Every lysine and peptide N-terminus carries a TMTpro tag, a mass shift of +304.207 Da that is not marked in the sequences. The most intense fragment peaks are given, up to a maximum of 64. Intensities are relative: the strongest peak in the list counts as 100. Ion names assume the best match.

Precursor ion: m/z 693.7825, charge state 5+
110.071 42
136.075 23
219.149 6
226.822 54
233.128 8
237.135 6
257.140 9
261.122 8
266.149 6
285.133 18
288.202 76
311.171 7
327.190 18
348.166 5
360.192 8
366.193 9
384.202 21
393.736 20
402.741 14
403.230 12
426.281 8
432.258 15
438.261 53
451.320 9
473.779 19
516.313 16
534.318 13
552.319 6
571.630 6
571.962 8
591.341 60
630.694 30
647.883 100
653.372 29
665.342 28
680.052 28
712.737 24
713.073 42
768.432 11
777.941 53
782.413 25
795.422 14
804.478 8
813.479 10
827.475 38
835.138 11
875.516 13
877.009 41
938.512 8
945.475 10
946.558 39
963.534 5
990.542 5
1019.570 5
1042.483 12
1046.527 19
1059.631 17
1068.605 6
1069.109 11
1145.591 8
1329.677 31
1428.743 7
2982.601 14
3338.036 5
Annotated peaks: {"288.202": "y2+", "403.230": "y3+", "516.313": "y4+", "653.372": "y5+", "327.190": "y5++", "782.413": "y6+", "945.475": "y7+", "1046.527": "y8+", "1145.591": "y9+", "1329.677": "y11+", "665.342": "y11++", "1428.743": "y12+", "571.630": "y14+++", "426.281": "b2++", "534.318": "b4++", "591.341": "b5++", "647.883": "b6++", "777.941": "b8++", "827.475": "b9++", "877.009": "b10++", "630.694": "b11+++", "1068.605": "b13++", "712.737": "b13+++", "233.128": "internal PY-CO", "237.135": "internal VH", "257.140": "internal HF-CO", "261.122": "internal PY", "285.133": "internal HF", "360.192": "internal PYV", "384.202": "internal VHF", "110.071": "imm H", "136.075": "imm Y", "571.962": "y14+++ 13C", "713.073": "b13+++ 13C", "1069.109": "b13++ 13C"}
Sequence: NKSENLPYVVHFVPSVTYEHIDLR
Posterior probability: 99%
Elemental formula: C147[13C]14H248N36[15N]4O44
Calculated monoisotopic mass: 3463.8749 Da
Precursor mass error: +0.3 ppm
Share of listed intensity explained: 67%
Protein's organism: Bdellovibrio bacteriovorus
Neutral mass: 3463.876 Da
Residues the ladder does not order: N1-K2, S3-E4, P7-Y8, P14-S15, L23-R24

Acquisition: Organism: Bdellovibrio bacteriovorus HD100. Conditions of this sample: strain: HD100 and K-12 MG1655; material: cell pellet; genotype: wild type; medium: Ca/HEPES buffer. The peptides come from proteins digested with trypsin. Instrument for these spectra: Orbitrap Fusion Lumos.